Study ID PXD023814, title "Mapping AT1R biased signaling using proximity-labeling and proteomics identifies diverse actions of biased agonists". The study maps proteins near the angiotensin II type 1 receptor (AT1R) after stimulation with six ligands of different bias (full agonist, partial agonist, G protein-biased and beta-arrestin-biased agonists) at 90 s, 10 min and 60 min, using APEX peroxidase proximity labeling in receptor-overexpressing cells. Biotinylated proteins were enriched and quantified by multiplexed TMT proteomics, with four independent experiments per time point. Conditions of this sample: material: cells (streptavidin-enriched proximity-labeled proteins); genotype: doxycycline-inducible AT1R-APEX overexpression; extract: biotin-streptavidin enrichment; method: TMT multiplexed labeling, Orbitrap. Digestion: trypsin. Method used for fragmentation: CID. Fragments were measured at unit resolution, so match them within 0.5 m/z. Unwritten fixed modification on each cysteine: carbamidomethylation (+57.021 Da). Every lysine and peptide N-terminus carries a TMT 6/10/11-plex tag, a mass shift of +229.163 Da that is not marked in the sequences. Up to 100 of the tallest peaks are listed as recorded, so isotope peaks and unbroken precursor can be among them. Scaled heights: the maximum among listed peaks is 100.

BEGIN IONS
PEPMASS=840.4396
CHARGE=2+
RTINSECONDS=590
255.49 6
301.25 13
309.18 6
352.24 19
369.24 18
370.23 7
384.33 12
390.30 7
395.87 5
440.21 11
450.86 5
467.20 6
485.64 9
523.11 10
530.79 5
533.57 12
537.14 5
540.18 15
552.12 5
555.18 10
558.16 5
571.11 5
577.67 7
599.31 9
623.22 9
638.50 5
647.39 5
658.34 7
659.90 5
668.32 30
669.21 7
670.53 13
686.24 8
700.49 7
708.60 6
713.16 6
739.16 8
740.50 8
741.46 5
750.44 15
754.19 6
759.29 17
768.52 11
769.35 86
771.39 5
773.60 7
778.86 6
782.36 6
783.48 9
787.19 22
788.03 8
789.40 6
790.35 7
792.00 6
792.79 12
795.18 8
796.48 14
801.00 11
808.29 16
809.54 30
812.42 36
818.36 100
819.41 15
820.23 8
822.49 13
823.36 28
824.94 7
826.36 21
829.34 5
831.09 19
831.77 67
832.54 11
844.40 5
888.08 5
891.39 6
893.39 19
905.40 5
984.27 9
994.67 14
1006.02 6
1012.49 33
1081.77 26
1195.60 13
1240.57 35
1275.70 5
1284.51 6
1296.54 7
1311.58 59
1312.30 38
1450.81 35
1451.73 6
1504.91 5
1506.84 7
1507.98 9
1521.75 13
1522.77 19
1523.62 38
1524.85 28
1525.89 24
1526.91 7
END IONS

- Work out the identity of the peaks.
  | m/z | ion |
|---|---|
| 769.35 | b6-H2O |
| 831.77 | precursor-H2O^2 |
| 1311.58 | b12 |
| 1240.57 | b11 |
| 1012.49 | b9 |
| 668.32 | y6 |
| 826.36 | b7-H2O |
| 352.24 | y3-NH3 |
| 893.39 | y9 |
| 369.24 | y3 |
| 759.29 | a6 |
| 1195.60 | y12 |
| 384.33 | b2 |
| 440.21 | y4 |
| 599.31 | b4 |
| 686.24 | b5 |
| 1296.54 | y13 |
| 658.34 | a5 |
| 467.20 | b3-H2O |
| 844.40 | b7 |

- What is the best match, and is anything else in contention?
  PGTNSTGPAPMAPPR
Assignment confidence: 0.99
Other contenders: nothing close

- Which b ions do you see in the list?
  b2, b4, b5, b7, b9, b11 and b12.

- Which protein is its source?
  Transcription intermediary factor 1-beta (TRIM28, Q13263), residues 413 to 427.